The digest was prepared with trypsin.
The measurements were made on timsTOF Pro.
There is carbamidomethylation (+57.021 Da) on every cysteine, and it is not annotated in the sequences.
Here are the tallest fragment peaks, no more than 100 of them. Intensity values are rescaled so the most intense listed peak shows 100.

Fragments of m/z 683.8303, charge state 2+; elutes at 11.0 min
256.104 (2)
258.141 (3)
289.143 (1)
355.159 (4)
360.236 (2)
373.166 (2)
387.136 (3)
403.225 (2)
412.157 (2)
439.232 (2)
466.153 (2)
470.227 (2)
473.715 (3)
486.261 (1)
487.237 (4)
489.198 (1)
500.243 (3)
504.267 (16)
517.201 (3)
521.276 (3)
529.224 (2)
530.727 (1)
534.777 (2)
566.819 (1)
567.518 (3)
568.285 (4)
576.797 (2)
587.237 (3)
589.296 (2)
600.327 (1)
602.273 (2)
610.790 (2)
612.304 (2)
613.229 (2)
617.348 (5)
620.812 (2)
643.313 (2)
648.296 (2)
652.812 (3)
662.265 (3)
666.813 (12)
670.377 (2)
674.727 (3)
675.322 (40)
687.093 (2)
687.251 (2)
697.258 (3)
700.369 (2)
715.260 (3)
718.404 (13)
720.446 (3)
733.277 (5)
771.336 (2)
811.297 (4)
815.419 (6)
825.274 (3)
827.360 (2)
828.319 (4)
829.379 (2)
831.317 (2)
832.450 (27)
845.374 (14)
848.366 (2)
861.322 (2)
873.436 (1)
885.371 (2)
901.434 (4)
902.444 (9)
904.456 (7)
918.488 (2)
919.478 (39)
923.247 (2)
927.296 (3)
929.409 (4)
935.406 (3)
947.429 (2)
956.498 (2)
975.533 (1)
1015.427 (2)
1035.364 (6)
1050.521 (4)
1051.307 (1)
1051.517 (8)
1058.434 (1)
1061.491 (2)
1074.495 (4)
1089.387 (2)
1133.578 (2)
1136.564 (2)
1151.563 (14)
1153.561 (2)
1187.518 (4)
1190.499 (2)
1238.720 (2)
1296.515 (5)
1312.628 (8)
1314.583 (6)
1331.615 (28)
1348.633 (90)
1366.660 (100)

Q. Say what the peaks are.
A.
m/z 403.23: y(3) +QQK
m/z 504.27: y(4) +T
m/z 617.35: y(5) +L
m/z 718.40: y(6) +T
m/z 832.45: y(7) +N
m/z 919.48: y(8) +S
m/z 1050.52: y(9) +M
m/z 1151.56: y(10) +T
m/z 258.14: y(2)-17
m/z 486.26: y(4)-18
m/z 600.33: y(5)-17
m/z 815.42: y(7)-17
m/z 902.44: y(8)-17
m/z 610.79: y(11)-18^2
m/z 517.20: b(5)-18
m/z 733.28: b(7)-17
m/z 845.37: b(8)-18
m/z 1074.50: b(10)-18
m/z 675.32: precursor-17^2
m/z 1366.66: precursor

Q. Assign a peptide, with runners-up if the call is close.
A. QSTMSNTLTQQK, 99%

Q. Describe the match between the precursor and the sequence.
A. Referenced to the computed m/z of 683.8352, the error is -7.2 ppm.